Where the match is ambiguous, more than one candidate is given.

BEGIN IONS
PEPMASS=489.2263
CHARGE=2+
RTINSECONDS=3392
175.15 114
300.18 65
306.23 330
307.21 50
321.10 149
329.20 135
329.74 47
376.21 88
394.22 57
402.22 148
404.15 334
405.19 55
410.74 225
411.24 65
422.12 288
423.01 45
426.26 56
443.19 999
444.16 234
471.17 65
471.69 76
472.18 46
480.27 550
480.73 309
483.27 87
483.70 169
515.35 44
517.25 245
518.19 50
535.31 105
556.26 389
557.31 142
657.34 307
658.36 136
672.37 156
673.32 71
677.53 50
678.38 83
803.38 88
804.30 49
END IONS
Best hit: (fo)-EYTIHMR 0.90
Theoretical neutral mass: 976.4437 Da | Precursor mass error: -5.7 ppm | Explained intensity: 79% | Bond coverage: 6 of 6 | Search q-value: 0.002 | Source protein: 60S ribosomal protein L31 (AB1Y20_016832, A0AB34I946) | Location: 20-26 | Neutral mass: 976.438 Da | Order taken from the database: none
Fragment assignments:
ion	m/z
y1	175.15
y2	306.23
b2	321.10
y5^2+	329.20
a3	394.22
b3-H2O	404.15
b3-H2O isotope	405.19
y6^2+	410.74
b3	422.12
b3 isotope	423.01
y3-NH3	426.26
y3	443.19
y3 isotope	444.16
parent-H2O^2+	480.27
b4-H2O	517.25
b4-H2O isotope	518.19
b4	535.31
y4	556.26
y4 isotope	557.31
y5	657.34
y5 isotope	658.36
b5	672.37
b5 isotope	673.32
b6	803.38
b6 isotope	804.30

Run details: The sample comes from Prymnesium parvum. The sample: strain: 12B1; material: lyophilized cell pellet; extract: tryptic peptides (urea/SDS lysate). Protein digestion was performed with trypsin. Fragmentation: CID; instrument: Orbitrap Fusion. Expect fragment mass errors of up to 0.5 m/z.